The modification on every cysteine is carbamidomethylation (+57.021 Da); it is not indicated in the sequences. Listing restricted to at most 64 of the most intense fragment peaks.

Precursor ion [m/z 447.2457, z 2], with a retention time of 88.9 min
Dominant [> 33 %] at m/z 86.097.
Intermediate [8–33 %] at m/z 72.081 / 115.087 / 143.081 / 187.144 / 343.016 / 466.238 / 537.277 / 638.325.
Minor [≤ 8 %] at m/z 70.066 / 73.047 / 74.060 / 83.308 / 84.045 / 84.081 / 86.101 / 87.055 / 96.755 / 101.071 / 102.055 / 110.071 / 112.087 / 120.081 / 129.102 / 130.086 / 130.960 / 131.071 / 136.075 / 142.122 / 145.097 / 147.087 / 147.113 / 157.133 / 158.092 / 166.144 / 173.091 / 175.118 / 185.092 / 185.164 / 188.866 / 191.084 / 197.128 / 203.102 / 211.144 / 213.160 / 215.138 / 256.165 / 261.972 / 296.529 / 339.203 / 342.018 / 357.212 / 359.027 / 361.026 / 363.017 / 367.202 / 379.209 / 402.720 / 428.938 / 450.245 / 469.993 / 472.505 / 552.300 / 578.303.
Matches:
- AALTASGFR (confidence 99%)
Modified residues: none | Elemental formula: C39H64N12O12 | Theoretical neutral mass: 892.4767 Da | Error: +0.2 ppm | Bonds covered: 6 of 8
Peak labels: 175.12 [y1] | 379.21 [y3] | 466.24 [y4] | 537.28 [y5] | 638.33 [y6] | 143.08 [b2] | 256.17 [b3] | 357.21 [b4] | 158.09 [y1-NH3] | 367.20 [y7-H2O++] | 402.72 [y8-H2O++] | 339.20 [b4-H2O] | 115.09 [a2] | 145.10 [int TA-CO] | 173.09 [int TA] | 187.14 [int LT-CO] | 197.13 [int LT-H2O] | 215.14 [int LT] | 74.06 [imm. T] | 86.10 [imm. L/I] | 112.09 [imm. R-NH3] | 120.08 [imm. F]

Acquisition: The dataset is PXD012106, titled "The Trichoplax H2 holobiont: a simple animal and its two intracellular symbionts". Derived from Trichoplax sp. H2. Metaproteomics of whole Trichoplax H2 animals hosting two intracellular bacterial symbionts. Pooled samples of 10 or 30 individuals were analysed to characterise symbiont physiology. No experimental contrast between conditions is designed. The digest was prepared with trypsin. Fragmentation: HCD; instrument: Q Exactive.